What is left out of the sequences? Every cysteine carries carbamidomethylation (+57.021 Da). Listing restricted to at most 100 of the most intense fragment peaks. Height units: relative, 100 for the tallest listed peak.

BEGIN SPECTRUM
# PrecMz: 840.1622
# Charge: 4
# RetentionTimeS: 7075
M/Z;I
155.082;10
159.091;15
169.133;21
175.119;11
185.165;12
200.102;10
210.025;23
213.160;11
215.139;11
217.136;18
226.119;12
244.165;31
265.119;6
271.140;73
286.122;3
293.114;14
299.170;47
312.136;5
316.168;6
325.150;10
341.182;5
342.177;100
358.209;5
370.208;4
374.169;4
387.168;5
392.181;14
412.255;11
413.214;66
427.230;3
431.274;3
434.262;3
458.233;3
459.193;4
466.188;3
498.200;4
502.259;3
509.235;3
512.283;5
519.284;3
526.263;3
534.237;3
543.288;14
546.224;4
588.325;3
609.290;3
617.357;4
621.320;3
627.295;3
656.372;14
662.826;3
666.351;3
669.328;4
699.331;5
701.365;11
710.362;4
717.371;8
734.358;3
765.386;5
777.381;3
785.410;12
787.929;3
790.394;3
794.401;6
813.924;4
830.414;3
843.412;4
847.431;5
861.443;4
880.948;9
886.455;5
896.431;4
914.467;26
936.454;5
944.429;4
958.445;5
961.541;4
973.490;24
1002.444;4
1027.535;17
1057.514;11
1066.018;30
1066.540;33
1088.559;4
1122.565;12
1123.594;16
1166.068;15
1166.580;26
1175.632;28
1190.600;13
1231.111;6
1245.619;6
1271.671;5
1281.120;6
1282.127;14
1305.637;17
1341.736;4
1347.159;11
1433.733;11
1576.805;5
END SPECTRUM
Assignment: [Carbamyl]-VQAAVGPMTESLGQGQGQAAKDYIEELQGNPK
Estimated confidence: very likely, 90%
Competing matches: -
Modified residues: carbamylation on the N-terminus
Molecular formula: C142H229N41O51S
Calculated mass: 3356.6307 Da
Bond coverage: 21 of 31
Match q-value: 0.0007
Organism: Salmo salar
Order taken from the database: V1-Q2, G6-P7, T9-S11, G13-Q14, G15-Q16, G17-A19, Q28-G29, P31-K32
Matched peaks:
- 244.165: y(2)
- 358.209: y(3)
- 543.288: y(5)
- 656.372: y(6)
- 785.410: y(7)
- 914.467: y(8)
- 1027.535: y(9)
- 1190.600: y(10)
- 1305.637: y(11)
- 1433.733: y(12)
- 717.371: y(12)^2
- 502.259: y(13)^3
- 880.948: y(16)^2
- 973.490: y(18)^2
- 1066.018: y(20)^2
- 1122.565: y(21)^2
- 1281.120: y(24)^2
- 271.140: b(2)
- 342.177: b(3)
- 413.214: b(4)
- 512.283: b(5)
- 666.351: b(7)
- 1166.068: b(23)^2
- 341.182: y(3)-NH3
- 526.263: y(5)-NH3
- 896.431: y(8)-H2O
- 843.412: y(15)-H2O^2
- 936.454: y(17)-NH3^2
- 1057.514: y(20)-NH3^2
- 325.150: b(3)-NH3
- 155.082: GP internal
- 200.102: QA internal
- 286.122: GPM internal
- 299.170: LGQ internal
- 370.208: QAAV internal
- 387.168: GPMT internal
- 392.181: DYI internal
- 459.193: PMTE internal
- 546.224: PMTES internal
- 1166.580: b(23)^2 iso1

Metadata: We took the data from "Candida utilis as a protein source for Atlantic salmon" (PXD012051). Source species: Salmo salar. The digesting enzyme was trypsin. The instrument used was Q Exactive.